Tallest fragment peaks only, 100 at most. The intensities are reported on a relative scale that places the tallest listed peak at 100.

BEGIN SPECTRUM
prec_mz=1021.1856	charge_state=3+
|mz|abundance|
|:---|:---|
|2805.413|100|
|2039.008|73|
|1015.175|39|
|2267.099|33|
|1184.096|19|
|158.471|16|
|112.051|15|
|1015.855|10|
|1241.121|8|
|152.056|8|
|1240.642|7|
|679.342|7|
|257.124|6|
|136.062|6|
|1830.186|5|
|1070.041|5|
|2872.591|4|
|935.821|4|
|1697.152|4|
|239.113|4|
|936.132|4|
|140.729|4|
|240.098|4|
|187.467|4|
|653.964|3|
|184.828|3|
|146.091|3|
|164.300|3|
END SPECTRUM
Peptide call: QQPTQLVEVPWNEQTPEQRQQTLQR
ID confidence: tentative, 60%
Peak identities: 2039.008 y16, 2267.099 y18, 2805.413 y23, 257.124 b2, 239.113 b2-H2O, 240.098 b2-NH3, 679.342 b6-NH3, 1015.175 p-H2O 3+

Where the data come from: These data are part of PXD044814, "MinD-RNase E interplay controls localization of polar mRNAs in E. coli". The specimen is from Escherichia coli. Recorded for this sample: strain: chi1488 (minicell-producing); material: minicells (cell poles); extract: anti-GFP pull-down of MS2-GFP-bound RNA, on-bead tryptic digest. Proteolysis: trypsin. The instrument in this experiment was Q Exactive Plus. The software merged each recognised isotope cluster into one peak at charge 1.